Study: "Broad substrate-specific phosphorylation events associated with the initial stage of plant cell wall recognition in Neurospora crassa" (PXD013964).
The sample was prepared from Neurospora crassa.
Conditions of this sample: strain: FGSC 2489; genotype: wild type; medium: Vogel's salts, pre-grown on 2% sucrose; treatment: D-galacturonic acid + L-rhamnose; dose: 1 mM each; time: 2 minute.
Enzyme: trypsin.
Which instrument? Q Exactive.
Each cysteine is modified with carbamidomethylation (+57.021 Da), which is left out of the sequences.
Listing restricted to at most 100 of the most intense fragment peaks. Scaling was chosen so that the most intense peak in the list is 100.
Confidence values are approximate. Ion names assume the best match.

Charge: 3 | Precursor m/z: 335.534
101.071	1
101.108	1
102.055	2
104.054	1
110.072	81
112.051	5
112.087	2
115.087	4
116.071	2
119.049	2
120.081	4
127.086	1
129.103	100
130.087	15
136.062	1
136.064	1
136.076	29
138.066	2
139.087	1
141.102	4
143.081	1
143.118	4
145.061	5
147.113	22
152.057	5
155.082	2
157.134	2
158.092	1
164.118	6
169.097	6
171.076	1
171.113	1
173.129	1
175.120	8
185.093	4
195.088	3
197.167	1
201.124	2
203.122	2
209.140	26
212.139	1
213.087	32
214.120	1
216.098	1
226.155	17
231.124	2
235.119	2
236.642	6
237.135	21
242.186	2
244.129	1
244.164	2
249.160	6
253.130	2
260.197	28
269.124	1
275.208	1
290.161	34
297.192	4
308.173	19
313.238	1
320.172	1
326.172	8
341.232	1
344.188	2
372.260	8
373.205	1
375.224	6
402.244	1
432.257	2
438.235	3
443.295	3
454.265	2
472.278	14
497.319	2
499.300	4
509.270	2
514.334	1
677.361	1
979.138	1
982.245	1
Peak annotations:
m/z 147.113: y1 +K
m/z 260.197: y2 +L
m/z 375.224: y3 +D
m/z 472.278: y4 +P
m/z 236.642: y4(2+)
m/z 237.135: b2 +HV
m/z 308.173: b3 +A
m/z 373.205: b7(2+)
m/z 129.103: y1-H2O
m/z 130.087: y1-NH3
m/z 242.186: y2-H2O
m/z 454.265: y4-H2O
m/z 290.161: b3-H2O
m/z 209.140: a2
m/z 141.102: AP-CO internal
m/z 143.118: VA-CO internal
m/z 169.097: AP internal
m/z 171.113: VA internal
m/z 185.093: PD-CO internal
m/z 213.087: PD internal
m/z 226.155: PK internal
m/z 297.192: APK internal
m/z 326.172: PDL internal
m/z 438.235: PKPD internal
m/z 101.108: imm. K
m/z 110.072: imm. H
Best match: HVAPKPDLK (near certain, 99%)
Elemental formula: C46H77N13O12
Monoisotopic mass: 1003.5815 Da
Intensity explained: 75%
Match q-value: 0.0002
Protein match: Uncharacterized protein (NCU02272, Q7S594)
Position in protein: 188-196
Organism: Neurospora crassa
Order not shown by the fragments: H1-V2, P4-K5